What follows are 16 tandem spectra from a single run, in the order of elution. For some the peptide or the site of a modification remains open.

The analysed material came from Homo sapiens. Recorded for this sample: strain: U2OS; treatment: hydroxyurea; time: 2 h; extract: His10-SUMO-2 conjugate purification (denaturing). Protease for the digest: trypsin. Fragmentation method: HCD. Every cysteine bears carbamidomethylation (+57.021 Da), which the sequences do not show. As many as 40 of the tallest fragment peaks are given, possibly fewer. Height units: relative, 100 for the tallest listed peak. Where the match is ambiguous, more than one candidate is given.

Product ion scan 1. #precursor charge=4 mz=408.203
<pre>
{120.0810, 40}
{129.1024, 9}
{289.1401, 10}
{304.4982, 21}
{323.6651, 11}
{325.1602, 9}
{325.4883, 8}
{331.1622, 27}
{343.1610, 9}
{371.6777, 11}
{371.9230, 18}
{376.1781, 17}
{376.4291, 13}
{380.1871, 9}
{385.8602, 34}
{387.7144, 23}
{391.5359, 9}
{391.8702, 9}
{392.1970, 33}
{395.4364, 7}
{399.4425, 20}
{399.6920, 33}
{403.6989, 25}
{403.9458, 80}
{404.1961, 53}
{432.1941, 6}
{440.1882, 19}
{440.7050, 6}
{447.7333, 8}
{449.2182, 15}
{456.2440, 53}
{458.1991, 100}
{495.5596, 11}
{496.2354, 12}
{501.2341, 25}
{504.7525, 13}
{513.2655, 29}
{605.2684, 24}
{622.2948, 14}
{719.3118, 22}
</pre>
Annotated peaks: 387.7144 [y6(2+)]; 456.2440 [y7(2+) +H]; 304.4982 [y7(3+)]; 513.2655 [y8(2+) +N]; 391.5359 [y9(3+) +F]; 458.1991 [b4]; 605.2684 [b5 +F]; 719.3118 [b6 +N]; 129.1024 [y1-H2O]; 447.7333 [y7-NH3(2+)]; 504.7525 [y8-NH3(2+)]; 325.1602 [b3-H2O]; 440.1882 [b4-H2O]; 403.6989 [precursor-H2O(4+)]; 403.9458 [precursor-NH3(4+)]; 120.0810 [imm(F)]; 391.8702 [y9(3+) 13C]; 404.1961 [precursor-NH3(4+) 13C]
Best match: ERGDFNHERGERK
Confidence in the match: fairly high, 90%

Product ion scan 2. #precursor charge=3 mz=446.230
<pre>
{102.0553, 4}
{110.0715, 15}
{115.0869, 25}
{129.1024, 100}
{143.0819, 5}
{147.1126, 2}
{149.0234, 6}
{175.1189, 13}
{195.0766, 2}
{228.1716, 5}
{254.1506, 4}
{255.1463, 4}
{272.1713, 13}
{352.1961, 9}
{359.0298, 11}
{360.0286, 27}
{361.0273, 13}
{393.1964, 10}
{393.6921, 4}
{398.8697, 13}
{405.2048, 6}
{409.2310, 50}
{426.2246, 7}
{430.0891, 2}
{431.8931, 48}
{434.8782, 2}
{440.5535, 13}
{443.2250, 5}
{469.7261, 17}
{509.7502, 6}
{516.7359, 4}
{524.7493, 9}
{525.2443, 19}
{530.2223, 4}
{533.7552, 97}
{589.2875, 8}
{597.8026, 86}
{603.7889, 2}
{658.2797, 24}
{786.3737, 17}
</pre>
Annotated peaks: 175.1189 [y1 +R]; 272.1713 [y2 +P]; 409.2310 [y3 +H]; 405.2048 [y6(2+) +RED]; 469.7261 [y7(2+) +E]; 533.7552 [y8(2+) +Q]; 597.8026 [y9(2+) +K]; 398.8697 [y9(3+)]; 143.0819 [b1 +(carb)-V]; 255.1463 [y2-NH3]; 525.2443 [y8-NH3(2+)]; 589.2875 [y9-NH3(2+)]; 254.1506 [b2-NH3]; 524.7493 [b8-NH3(2+)]; 115.0869 [a1]; 440.5535 [precursor-NH3(3+)]; 530.2223 [internal ERED]; 102.0553 [imm(E)]; 110.0715 [imm(H)]
Best match: (carb)-VKQEREDHPR
Confidence in the match: high, 99%

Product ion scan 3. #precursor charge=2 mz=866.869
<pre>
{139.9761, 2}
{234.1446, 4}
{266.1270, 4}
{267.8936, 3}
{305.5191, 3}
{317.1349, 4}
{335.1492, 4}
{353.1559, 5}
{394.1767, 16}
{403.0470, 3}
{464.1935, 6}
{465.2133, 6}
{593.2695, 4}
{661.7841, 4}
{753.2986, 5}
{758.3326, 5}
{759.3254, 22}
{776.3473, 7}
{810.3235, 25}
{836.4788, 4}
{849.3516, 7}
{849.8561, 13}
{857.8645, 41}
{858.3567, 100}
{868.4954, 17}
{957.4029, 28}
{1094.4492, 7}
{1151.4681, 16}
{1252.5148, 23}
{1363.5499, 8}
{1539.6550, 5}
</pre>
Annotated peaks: 234.1446 [y2 +SK]; 394.1767 [y3 +C]; 465.2133 [y4 +A]; 593.2695 [y5 +Q]; 753.2986 [y6 +C]; 810.3235 [y7 +G]; 957.4029 [y8 +F]; 1094.4492 [y9 +H]; 1151.4681 [y10 +G]; 1252.5148 [y11 +T]; 759.3254 [y13(2+) +HQ]; 353.1559 [b3 +QSH]; 776.3473 [b7]; 1363.5499 [y12-NH3]; 335.1492 [b3-H2O]; 464.1935 [b4-NH3]; 758.3326 [b7-H2O]; 857.8645 [precursor-H2O(2+)]; 858.3567 [precursor-NH3(2+)]; 266.1270 [internal HQ]
Best match: QSHQTGHFGCQACSK
Confidence in the match: high, 99%

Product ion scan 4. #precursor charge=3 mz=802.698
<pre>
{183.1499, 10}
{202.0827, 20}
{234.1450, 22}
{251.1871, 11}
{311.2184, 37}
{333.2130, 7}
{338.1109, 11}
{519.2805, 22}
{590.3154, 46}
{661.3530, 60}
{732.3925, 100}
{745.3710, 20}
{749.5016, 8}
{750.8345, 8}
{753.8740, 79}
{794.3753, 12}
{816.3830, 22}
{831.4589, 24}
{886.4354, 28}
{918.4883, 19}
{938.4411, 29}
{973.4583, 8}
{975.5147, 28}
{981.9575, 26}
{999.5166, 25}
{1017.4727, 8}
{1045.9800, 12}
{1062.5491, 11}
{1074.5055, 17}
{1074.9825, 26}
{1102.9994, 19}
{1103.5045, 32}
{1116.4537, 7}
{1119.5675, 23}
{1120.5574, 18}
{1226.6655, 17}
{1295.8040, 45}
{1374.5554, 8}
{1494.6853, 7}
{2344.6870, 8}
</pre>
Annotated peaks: 234.1450 [y2 +SK]; 333.2130 [y3 +V]; 519.2805 [y5 +GE]; 590.3154 [y6 +A]; 661.3530 [y7 +A]; 732.3925 [y8 +A]; 831.4589 [y9 +V]; 918.4883 [y10 +S]; 975.5147 [y11 +G]; 1062.5491 [y12 +S]; 1119.5675 [y13 +G]; 1494.6853 [y17]; 816.3830 [y18(2+) +H]; 938.4411 [y20(2+) +PF]; 981.9575 [y21(2+) +S]; 1017.4727 [y22(2+) +A]; 1045.9800 [y23(2+) +G]; 1074.5055 [y24(2+) +G]; 1102.9994 [y25(2+) +G]; 202.0827 [b2 +SN]; 973.4583 [y21-NH3(2+)]; 1103.5045 [y25(2+) 13C]
Best match: SNGGGASPFHCGGTGSGSVAAAGEVSK
Confidence in the match: high, 99%

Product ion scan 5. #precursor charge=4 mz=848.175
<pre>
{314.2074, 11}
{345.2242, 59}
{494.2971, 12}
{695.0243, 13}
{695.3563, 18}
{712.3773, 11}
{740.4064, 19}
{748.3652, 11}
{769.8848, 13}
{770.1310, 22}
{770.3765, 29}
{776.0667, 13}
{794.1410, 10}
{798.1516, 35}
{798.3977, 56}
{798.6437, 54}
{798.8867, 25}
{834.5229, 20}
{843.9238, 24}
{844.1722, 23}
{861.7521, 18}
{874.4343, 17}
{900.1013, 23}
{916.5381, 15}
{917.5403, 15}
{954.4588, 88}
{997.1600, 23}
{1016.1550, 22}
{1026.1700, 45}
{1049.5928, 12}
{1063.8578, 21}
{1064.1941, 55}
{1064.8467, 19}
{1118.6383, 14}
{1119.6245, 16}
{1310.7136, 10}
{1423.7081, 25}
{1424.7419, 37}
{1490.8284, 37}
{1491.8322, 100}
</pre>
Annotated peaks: 345.2242 [y3 +GLR]; 874.4343 [y9]; 695.0243 [y19(3+)]; 861.7521 [y23(3+)]; 900.1013 [y24(3+) +D]; 954.4588 [y25(3+) +Y]; 997.1600 [y26(3+) +K]; 1026.1700 [y27(3+) +S]; 1063.8578 [y28(3+) +L]; 798.1516 [y28(4+)]; 314.2074 [b3 +SIL]; 843.9238 [precursor-NH3(4+)]; 695.3563 [y19(3+) 13C]; 798.3977 [y28(4+) 13C]; 798.6437 [y28(4+) 13C2]; 844.1722 [precursor-NH3(4+) 13C]; 1064.1941 [y28(3+) 13C]
Best match: SILSKYDEELEGERPHSFRLEQGGTADGLR
Confidence in the match: fairly high, 90%

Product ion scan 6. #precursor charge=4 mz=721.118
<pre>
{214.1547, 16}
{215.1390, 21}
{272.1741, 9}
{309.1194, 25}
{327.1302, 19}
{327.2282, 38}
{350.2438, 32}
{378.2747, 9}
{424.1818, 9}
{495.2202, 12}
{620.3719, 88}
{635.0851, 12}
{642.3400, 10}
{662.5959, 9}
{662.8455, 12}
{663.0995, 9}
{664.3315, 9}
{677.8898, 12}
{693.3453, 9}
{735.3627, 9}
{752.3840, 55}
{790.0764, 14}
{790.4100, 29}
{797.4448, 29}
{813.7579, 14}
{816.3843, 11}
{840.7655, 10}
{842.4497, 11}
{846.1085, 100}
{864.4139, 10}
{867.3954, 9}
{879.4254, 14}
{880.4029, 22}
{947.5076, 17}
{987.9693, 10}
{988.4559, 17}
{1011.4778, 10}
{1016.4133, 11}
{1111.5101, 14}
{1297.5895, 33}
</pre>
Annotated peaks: 620.3719 [y10(2+)]; 677.8898 [y11(2+) +D]; 842.4497 [y14(2+) +AEE]; 752.3840 [y18(3+)]; 790.0764 [y19(3+) +I]; 813.7579 [y20(3+) +A]; 846.1085 [y21(3+) +P]; 327.1302 [b3-H2O]; 424.1818 [b4-H2O]; 495.2202 [b5-H2O]; 790.4100 [y19(3+) 13C]
Best match: ESQPAIWNRDAEEDMPQRVVLLQR picked at isotope +1
Confidence in the match: fairly high, 90%

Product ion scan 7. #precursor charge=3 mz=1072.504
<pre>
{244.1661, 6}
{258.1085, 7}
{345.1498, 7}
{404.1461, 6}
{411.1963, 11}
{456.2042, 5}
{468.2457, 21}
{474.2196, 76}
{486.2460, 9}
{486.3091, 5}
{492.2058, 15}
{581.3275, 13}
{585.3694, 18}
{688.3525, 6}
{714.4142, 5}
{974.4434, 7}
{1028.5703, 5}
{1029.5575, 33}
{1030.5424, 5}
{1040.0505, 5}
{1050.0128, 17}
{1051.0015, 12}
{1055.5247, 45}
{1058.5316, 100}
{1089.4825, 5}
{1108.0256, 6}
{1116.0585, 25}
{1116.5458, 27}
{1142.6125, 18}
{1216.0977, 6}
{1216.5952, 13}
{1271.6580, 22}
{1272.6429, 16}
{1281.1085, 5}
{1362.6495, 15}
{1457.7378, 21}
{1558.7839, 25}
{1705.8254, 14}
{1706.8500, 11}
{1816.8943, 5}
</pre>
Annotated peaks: 244.1661 [y2 +PK]; 486.3091 [y4 +NK]; 585.3694 [y5 +V]; 714.4142 [y6 +E]; 1028.5703 [y9 +SNL]; 1142.6125 [y10 +N]; 1271.6580 [y11 +E]; 1457.7378 [y12 +W]; 1558.7839 [y13 +T]; 1705.8254 [y14 +F]; 1058.5316 [y18(2+)]; 1116.0585 [y19(2+) +D]; 1216.0977 [y21(2+) +SI]; 492.2058 [b4]; 1816.8943 [y15-NH3]; 1050.0128 [y18-NH3(2+)]; 345.1498 [b3-H2O]; 258.1085 [internal QE]; 411.1963 [internal PGQQ]; 1216.5952 [y21(2+) 13C]
Best match: FSQEYESIDPGQQFTWENSNLEVNKPK picked at isotope +1
Confidence in the match: fairly high, 85%
Other contenders: something else (very low, 15%)

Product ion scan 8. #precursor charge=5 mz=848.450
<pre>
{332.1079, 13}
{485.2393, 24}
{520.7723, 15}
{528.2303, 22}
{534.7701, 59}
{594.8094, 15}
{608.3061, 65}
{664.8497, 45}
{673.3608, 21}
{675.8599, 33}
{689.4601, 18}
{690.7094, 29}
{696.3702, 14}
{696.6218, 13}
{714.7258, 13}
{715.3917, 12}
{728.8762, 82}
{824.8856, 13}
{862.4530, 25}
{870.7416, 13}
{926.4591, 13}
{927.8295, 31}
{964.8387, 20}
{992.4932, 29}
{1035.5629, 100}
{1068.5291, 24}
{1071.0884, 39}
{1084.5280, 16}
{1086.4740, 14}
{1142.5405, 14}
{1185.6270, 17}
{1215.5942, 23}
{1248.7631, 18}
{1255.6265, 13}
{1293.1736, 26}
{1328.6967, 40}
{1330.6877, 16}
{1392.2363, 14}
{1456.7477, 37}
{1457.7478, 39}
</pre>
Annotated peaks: 689.4601 [y6]; 1035.5629 [y18(2+)]; 690.7094 [y18(3+)]; 1071.0884 [y19(2+) +A]; 1293.1736 [y23(2+)]; 862.4530 [y23(3+)]; 927.8295 [y25(3+) +PV]; 485.2393 [b9(2+)]; 1068.5291 [b10 +V]; 534.7701 [b10(2+)]; 1215.5942 [b11 +F]; 608.3061 [b11(2+)]; 1328.6967 [b12 +L]; 664.8497 [b12(2+)]; 1456.7477 [b13 +Q]; 728.8762 [b13(2+)]; 992.4932 [b18(2+)]; 926.4591 [b17-NH3(2+)]; 332.1079 [internal TDD]; 528.2303 [internal PVTDD]; 1457.7478 [b13 13C]
Best match: AAANHRYANVFLQPVTDDIAPGYHSIVQRPMDLSTIKK picked at isotope +1
Confidence in the match: fairly high, 90%

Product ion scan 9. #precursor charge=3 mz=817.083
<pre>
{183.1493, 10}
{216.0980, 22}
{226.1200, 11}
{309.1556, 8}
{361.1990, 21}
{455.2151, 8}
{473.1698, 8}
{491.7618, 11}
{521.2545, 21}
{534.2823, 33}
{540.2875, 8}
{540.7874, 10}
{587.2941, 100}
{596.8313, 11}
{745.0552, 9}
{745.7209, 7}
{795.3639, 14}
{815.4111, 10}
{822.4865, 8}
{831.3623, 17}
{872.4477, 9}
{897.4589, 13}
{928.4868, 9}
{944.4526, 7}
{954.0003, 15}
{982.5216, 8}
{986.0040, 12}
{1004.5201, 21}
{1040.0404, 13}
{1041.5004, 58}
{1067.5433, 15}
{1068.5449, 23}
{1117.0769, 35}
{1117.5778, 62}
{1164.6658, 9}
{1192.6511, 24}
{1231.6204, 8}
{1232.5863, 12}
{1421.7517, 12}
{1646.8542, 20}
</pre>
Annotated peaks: 361.1990 [y2 +WR]; 587.2941 [y4 +PE]; 831.3623 [y6 +ED]; 944.4526 [y7 +I]; 1041.5004 [y8 +P]; 521.2545 [y8(2+)]; 897.4589 [y15(2+)]; 954.0003 [y16(2+) +L]; 1004.5201 [y17(2+) +T]; 1040.0404 [y18(2+) +A]; 1068.5449 [y19(2+) +G]; 1117.0769 [y20(2+) +P]; 745.0552 [y20(3+)]; 216.0980 [b2 +TN]; 226.1200 [internal PGA]; 455.2151 [internal PIED]; 1117.5778 [y20(2+) 13C]
Best match: TNPGATLSMRPAPIPIEDPEWR picked at isotope +1
Confidence in the match: fairly high, 90%

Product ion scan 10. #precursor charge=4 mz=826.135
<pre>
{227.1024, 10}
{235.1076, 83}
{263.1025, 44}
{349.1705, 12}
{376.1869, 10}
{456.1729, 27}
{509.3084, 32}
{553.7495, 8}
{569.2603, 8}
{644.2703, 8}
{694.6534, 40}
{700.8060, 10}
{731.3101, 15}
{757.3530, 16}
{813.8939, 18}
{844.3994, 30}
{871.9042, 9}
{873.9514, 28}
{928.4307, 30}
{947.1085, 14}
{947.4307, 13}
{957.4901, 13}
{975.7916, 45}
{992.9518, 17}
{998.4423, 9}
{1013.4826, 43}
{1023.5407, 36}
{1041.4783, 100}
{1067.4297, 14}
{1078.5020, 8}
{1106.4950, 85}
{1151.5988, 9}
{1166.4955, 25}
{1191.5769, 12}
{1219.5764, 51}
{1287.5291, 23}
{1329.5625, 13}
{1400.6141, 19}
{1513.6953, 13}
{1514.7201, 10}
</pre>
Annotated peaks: 349.1705 [y3 +SDK]; 1287.5291 [y10]; 644.2703 [y10(2+)]; 1400.6141 [y11 +L]; 700.8060 [y11(2+)]; 1513.6953 [y12 +L]; 757.3530 [y12(2+)]; 813.8939 [y13(2+) +I]; 928.4307 [y15(2+) +ND]; 992.9518 [y16(2+) +E]; 1041.4783 [y17(2+) +P]; 694.6534 [y17(3+)]; 975.7916 [y24(3+)]; 1013.4826 [y25(3+) +L]; 263.1025 [b2 +DF]; 376.1869 [b3 +L]; 1106.4950 [b9]; 553.7495 [b9(2+)]; 1219.5764 [b10 +I]; 235.1076 [a2]; 1078.5020 [a9]; 1191.5769 [a10]; 227.1024 [internal PE]; 456.1729 [internal PEND]; 569.2603 [internal PENDI]
Best match: DFLSCRPTEIPENDILLCESRYNESDK picked at isotope +1
Confidence in the match: fairly high, 90%

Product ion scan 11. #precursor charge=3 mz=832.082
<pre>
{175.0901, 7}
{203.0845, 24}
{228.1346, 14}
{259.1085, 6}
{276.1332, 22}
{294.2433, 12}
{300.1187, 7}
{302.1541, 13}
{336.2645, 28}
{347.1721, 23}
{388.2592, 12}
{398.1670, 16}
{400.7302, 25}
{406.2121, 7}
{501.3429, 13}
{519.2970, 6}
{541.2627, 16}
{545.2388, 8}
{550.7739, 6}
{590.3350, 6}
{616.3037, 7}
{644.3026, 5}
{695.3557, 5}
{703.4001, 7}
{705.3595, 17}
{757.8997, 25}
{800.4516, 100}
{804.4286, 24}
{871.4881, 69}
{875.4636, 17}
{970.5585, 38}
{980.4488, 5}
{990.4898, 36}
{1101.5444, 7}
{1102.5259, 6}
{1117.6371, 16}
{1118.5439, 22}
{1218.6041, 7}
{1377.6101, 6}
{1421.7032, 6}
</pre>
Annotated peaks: 388.2592 [y3 +QLK]; 501.3429 [y4 +I]; 703.4001 [y6 +SD]; 800.4516 [y7 +P]; 400.7302 [y7(2+)]; 871.4881 [y8 +A]; 970.5585 [y9 +V]; 1117.6371 [y10 +F]; 757.8997 [y14(2+)]; 276.1332 [b2 +FQ]; 347.1721 [b3 +A]; 980.4488 [b9]; 1377.6101 [b13]; 1101.5444 [y21-NH3(2+)]; 259.1085 [b2-NH3]; 300.1187 [internal SPN(deam)]; 398.1670 [internal PN(deam)GQ]; 541.2627 [internal PSDIQ]; 545.2388 [internal PN(deam)GQF]; 644.3026 [internal PN(deam)GQFV]
Best match: FQALSMQSSPN(deam)GQFVAPSDIQLK
Confidence in the match: medium, 80%
Other contenders: FQALSMQSSPNGQ(deam)FVAPSDIQLK (very low, 10%)
The fragments leave the site open.

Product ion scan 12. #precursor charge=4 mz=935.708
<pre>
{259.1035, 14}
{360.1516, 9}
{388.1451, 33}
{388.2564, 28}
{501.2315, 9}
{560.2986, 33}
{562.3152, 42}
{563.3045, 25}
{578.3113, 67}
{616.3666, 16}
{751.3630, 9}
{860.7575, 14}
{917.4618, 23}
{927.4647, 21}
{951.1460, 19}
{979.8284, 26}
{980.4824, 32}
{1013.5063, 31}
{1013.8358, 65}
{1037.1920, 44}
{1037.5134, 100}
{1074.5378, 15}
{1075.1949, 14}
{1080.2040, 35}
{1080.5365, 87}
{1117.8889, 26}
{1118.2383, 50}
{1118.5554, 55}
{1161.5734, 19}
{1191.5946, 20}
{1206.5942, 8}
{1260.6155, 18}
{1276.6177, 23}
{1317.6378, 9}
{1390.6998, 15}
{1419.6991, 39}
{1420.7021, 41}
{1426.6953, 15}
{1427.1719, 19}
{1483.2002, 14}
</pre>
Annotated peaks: 388.2564 [y3 +LQK]; 616.3666 [y5 +ID]; 917.4618 [y15(2+)]; 979.8284 [y26(3+)]; 1013.5063 [y27(3+) +T]; 1037.1920 [y28(3+) +A]; 1080.2040 [y29(3+) +E]; 1117.8889 [y30(3+) +L]; 259.1035 [b3 +NSG]; 388.1451 [b4 +E]; 501.2315 [b5 +L]; 360.1516 [a4]; 1013.8358 [y27(3+) 13C]; 1080.5365 [y29(3+) 13C]
Best match: NSGELEATSAFLASGQRADGYPIWSRQDDIDLQK picked at isotope +1
Confidence in the match: medium, 75%
Other contenders: NSGELEATSAFLASGQ(deam)RADGYPIWSRQDDIDLQK (very low, 15%)

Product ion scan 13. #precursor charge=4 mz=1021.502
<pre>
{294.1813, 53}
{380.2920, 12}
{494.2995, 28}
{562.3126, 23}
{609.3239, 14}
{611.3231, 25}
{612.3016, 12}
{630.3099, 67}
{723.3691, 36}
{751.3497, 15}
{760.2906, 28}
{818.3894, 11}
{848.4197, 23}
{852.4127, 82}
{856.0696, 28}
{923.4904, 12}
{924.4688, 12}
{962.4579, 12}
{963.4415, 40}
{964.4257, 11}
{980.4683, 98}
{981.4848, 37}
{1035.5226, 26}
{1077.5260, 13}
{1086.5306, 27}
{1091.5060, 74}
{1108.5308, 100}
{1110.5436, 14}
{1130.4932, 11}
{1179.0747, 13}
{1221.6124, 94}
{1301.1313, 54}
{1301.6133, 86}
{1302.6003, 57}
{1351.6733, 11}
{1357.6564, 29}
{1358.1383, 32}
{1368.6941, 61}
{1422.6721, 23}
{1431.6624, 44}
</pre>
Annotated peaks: 294.1813 [y2 +FK]; 494.2995 [y4 +SI]; 609.3239 [y5 +D]; 723.3691 [y6 +N]; 852.4127 [y7 +E]; 980.4683 [y8 +Q]; 1108.5308 [y9 +Q]; 1221.6124 [y10 +I]; 1368.6941 [y11 +F]; 630.3099 [b6]; 923.4904 [b9 +PPV]; 1035.5226 [b20(2+)]; 1179.0747 [b22(2+) +TW]; 1301.1313 [b24(2+) +ED]; 1357.6564 [b25(2+) +I]; 1077.5260 [b29(3+)]; 962.4579 [y8-H2O]; 963.4415 [y8-NH3]; 1091.5060 [y9-NH3]; 1351.6733 [y11-NH3]; 612.3016 [b6-H2O]; 848.4197 [b17-H2O(2+)]; 1422.6721 [b26-NH3(2+)]
Best match: VDTGKEPPVGTTTSTQNKPMTWEDIFIQQENDSIFK picked at isotope +1
Confidence in the match: fairly high, 90%

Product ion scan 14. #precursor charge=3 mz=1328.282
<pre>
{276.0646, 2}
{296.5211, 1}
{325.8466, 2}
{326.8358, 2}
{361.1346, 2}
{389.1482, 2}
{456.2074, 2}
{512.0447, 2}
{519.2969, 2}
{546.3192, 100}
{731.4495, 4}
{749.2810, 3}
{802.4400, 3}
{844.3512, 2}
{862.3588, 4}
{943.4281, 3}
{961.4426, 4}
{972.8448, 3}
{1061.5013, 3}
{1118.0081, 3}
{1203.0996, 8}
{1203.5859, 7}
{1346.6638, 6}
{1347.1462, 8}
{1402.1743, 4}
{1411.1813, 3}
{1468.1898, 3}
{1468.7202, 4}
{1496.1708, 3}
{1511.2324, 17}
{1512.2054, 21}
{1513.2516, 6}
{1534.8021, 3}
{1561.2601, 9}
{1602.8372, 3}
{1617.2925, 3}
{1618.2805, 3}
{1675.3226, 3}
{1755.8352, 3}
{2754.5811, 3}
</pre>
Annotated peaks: 519.2969 [y5]; 731.4495 [y7 +VL]; 1602.8372 [y15]; 1061.5013 [y19(2+)]; 1203.0996 [y22(2+) +GLL]; 1346.6638 [y25(2+) +SAE]; 1411.1813 [y26(2+) +Q(deam)]; 1468.1898 [y27(2+) +N]; 1561.2601 [y29(2+) +VS]; 1675.3226 [y31(2+) +DL]; 361.1346 [b4]; 749.2810 [b7 +LCD]; 862.3588 [b8 +L]; 961.4426 [b9 +V]; 1402.1743 [y26-H2O(2+)]; 456.2074 [b5-H2O]; 844.3512 [b8-H2O]; 943.4281 [b9-H2O]; 389.1482 [internal DLC]
Best match: ASSDLCDLVSNQ(deam)SAEGLLEDCDLFGPARDDVLAMAVK
Confidence in the match: medium, 70%
Other contenders: ASSDLCDLVSN(deam)QSAEGLLEDCDLFGPARDDVLAMAVK (very low, 15%); ASSDLCDLVSNQSAEGLLEDCDLFGPARDDVLAMAVK picked at isotope +1 (very low, 5%)

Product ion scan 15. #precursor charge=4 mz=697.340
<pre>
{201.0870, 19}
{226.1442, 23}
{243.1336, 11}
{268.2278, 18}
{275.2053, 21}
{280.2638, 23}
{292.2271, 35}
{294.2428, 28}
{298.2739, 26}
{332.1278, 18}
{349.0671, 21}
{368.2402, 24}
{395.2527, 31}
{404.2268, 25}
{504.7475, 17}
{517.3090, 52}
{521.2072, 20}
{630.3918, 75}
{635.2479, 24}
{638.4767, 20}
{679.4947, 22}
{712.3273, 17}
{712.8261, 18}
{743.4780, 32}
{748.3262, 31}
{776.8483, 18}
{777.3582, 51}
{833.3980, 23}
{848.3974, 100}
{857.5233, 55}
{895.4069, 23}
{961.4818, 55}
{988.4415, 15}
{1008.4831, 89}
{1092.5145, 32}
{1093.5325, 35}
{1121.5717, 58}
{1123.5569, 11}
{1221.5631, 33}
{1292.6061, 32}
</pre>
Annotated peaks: 275.2053 [y2 +KK]; 777.3582 [y6]; 848.3974 [y7 +A]; 961.4818 [y8 +I]; 1092.5145 [y9 +M]; 1221.5631 [y10 +E]; 1292.6061 [y11 +A]; 712.3273 [y12(2+) +M]; 776.8483 [y13(2+) +E]; 833.3980 [y14(2+) +L]; 1008.4831 [b9]; 504.7475 [b9(2+)]; 1121.5717 [b10 +L]; 201.0870 [internal EA]; 243.1336 [internal LE]; 332.1278 [internal EMA]; 712.8261 [y12(2+) 13C]
Best match: LPTHPFEADLLEMAEMIAEDEEKK
Confidence in the match: fairly high, 90%

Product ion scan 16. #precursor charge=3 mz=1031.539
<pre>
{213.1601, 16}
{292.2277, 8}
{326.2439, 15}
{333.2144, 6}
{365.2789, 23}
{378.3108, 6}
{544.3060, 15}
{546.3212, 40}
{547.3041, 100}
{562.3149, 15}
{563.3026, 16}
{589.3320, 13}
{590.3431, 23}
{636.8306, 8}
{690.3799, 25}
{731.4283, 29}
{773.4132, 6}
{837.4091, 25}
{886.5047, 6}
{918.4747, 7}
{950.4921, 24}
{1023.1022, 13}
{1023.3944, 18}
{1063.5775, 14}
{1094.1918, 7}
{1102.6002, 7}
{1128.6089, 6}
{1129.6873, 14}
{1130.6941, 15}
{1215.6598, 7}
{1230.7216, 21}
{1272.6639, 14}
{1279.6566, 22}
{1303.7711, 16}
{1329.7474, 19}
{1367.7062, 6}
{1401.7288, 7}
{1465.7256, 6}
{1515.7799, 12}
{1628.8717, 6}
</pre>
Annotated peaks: 333.2144 [y3 +SVK]; 589.3320 [y7]; 690.3799 [y8 +T]; 837.4091 [y9 +M(ox)]; 950.4921 [y10 +L]; 1063.5775 [y11 +I]; 1279.6566 [y13 +SE]; 1465.7256 [y14 +W]; 213.1601 [b2 +VL]; 326.2439 [b3 +L]; 1272.6639 [b11]; 773.4132 [y9-CH4SO]; 886.5047 [y10-CH4SO]; 1215.6598 [y13-CH4SO]; 1401.7288 [y14-CH4SO]; 1367.7062 [b12-H2O]
Best match: VLLVSDQQQNFLELWSEILM(ox)TGGAASVK
Confidence in the match: fairly high, 90%